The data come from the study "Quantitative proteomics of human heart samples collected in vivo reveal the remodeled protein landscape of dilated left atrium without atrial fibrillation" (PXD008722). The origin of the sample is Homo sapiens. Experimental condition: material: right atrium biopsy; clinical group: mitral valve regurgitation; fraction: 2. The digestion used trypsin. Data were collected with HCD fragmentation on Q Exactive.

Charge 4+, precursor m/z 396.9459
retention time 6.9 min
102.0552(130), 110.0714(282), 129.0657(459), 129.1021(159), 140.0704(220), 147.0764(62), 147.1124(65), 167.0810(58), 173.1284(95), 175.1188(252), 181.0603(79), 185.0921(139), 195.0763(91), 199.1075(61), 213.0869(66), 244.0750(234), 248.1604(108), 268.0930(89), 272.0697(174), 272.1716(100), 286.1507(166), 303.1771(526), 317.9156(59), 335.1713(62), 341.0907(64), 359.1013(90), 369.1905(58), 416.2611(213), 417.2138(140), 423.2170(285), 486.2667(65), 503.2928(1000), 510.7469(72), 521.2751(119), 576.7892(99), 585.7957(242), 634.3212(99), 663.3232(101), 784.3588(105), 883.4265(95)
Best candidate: ETSPEQRGSEVHTK [highly likely, 90%]
Modified residues: none
Elemental formula: C64H105N21O26
Precursor mass error: +0.3 ppm
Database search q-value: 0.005
Protein: Desmin (DES, P17661)
Protein positions: 430-443
Observed mass: 1583.754 Da
Order not shown by the fragments: E1-S3, Q6-H12
Peaks accounted for: 102.0552 a1 | 110.0714 imm H | 129.1021 y1-H2O | 147.1124 y1 | 213.0869 b2-H2O | 248.1604 y2 | 423.2170 y11^3 | 521.2751 y9^2 | 576.7892 y10-H2O^2 | 585.7957 y10^2 | 634.3212 y11^2